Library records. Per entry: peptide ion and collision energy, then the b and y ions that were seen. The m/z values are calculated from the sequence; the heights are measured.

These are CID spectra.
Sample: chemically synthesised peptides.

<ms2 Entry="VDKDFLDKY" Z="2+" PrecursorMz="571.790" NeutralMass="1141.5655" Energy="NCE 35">
<masses>182.081 215.103 229.616 310.176 343.198 359.692 400.695 417.206 425.203 458.225 464.742 481.253 522.256 538.287 605.293 685.356 718.377 800.383 833.404 928.477 961.499 1043.504</masses>
<heights>32 2 4 15 4 4 1 2 12 28 44 100 49 6 11 16 21 17 43 9 57 11</heights>
<ann>"y1" "b2" "b4++" "y2" "b3" "b6++" "y6++" "b7++" "y3" "b4" "y7++" "b8++" "y8++" "y4" "b5" "y5" "b6" "y6" "b7" "y7" "b8" "y8"</ann>
</ms2>

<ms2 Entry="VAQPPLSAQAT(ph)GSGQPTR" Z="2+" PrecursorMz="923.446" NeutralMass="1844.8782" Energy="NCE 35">
<masses>373.219 558.299 606.361 645.331 677.312 693.393 702.353 725.838 764.430 774.364 838.394 873.912 883.367 892.489 954.404 963.526 1153.500 1240.532 1450.669 1473.673 1547.721</masses>
<heights>6 3 1 1 1 2 5 25 2 100 4 18 3 2 1 1 3 4 1 4 6</heights>
<ann>"y3" "y5" "b6" "y6" "y13++" "b7" "y7" "y14++" "b8" "y15++" "y16++" "y17++" "y8" "b9" "y9" "b10" "y11" "y12" "y14" "b15" "y15"</ann>
</ms2>

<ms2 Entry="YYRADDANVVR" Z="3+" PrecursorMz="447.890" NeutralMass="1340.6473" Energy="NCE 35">
<masses>137.597 175.119 187.132 242.121 244.153 274.187 277.640 279.672 327.134 335.153 337.185 373.256 392.667 394.698 428.185 430.217 483.235 485.207 487.299 508.268 534.741 554.272 558.336 584.275 589.799 669.299 673.363 784.326 788.390 855.363 969.406</masses>
<heights>1 12 7 1 13 99 1 7 11 21 3 77 31 1 38 9 5 58 100 39 31 7 11 4 20 12 6 14 1 18 14</heights>
<ann>"y2++" "y1" "y3++" "b3++" "y4++" "y2" "b4++" "y5++" "b2" "b5++" "y6++" "y3" "b6++" "y7++" "b7++" "y8++" "b3" "b8++" "y4" "y9++" "b9++" "b4" "y5" "b10++" "y10++" "b5" "y6" "b6" "y7" "b7" "b8"</ann>
</ms2>

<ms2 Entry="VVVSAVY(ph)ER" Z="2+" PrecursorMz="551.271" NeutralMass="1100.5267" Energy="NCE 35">
<masses>175.119 199.144 298.213 304.162 359.152 385.245 402.668 452.202 456.282 501.736 547.191 646.260 717.297 798.380 804.329 903.397 927.422 1002.466</masses>
<heights>4 36 22 5 2 13 1 71 46 5 15 95 40 4 95 100 2 1</heights>
<ann>"y1" "b2" "b3" "y2" "y5++" "b4" "y6++" "y7++" "b5" "y8++" "y3" "y4" "y5" "b7" "y6" "y7" "b8" "y8"</ann>
</ms2>